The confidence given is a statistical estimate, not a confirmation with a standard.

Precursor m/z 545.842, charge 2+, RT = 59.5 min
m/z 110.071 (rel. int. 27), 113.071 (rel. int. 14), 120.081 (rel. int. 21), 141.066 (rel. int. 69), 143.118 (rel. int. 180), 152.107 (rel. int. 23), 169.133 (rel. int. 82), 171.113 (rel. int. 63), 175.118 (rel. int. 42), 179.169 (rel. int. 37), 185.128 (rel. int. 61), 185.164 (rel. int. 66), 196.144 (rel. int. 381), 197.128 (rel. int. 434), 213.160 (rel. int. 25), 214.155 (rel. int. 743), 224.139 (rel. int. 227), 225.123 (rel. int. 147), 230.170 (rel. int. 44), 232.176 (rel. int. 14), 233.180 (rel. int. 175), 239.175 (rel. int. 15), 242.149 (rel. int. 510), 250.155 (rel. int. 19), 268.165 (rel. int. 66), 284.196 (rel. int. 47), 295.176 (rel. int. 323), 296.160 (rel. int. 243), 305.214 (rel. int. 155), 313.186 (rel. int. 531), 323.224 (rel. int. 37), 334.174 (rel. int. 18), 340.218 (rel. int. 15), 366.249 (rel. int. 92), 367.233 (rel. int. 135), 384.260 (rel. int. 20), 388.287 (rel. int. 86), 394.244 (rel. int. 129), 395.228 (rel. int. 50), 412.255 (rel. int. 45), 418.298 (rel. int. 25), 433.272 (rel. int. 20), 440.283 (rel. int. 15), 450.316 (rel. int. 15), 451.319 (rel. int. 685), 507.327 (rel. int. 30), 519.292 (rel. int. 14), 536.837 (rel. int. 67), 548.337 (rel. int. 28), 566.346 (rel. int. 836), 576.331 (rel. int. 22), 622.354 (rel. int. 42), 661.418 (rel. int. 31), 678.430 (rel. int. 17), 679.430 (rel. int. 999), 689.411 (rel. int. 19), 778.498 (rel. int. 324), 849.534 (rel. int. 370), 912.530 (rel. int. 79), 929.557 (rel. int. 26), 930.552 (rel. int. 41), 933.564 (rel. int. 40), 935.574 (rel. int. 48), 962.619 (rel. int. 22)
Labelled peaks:
451.319	y1 +K(+304.21)
566.346	y2 +D
679.430	y3 +L
778.498	y4 +V
849.534	y5 +A
962.619	y6 +L
242.149	b2 +QL
313.186	b3 +A
412.255	b4 +V
548.337	y2-H2O
661.418	y3-H2O
224.139	b2-H2O
225.123	b2-NH3
295.176	b3-H2O
296.160	b3-NH3
394.244	b4-H2O
395.228	b4-NH3
507.327	b5-H2O
622.354	b6-H2O
214.155	a2
384.260	a4
536.837	precursor-H2O(2+)
143.118	internal-AV-CO
171.113	internal-AV
185.128	internal-LA
185.164	internal-VL-CO
213.160	internal-VL
284.196	internal-LAV
305.214	whole tag
Leading candidate: QLAVLDK(+304.21), secure
Calculated mass: 1089.6718 Da
Backbone bonds with an ion: 6 of 6
Source protein: Vitamin K-dependent protein S (PROS1, P07225)
Residues: 603-609

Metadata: The sample originates from Homo sapiens. Protease: trypsin. MS/MS on Orbitrap Exploris 480, fragmentation by HCD.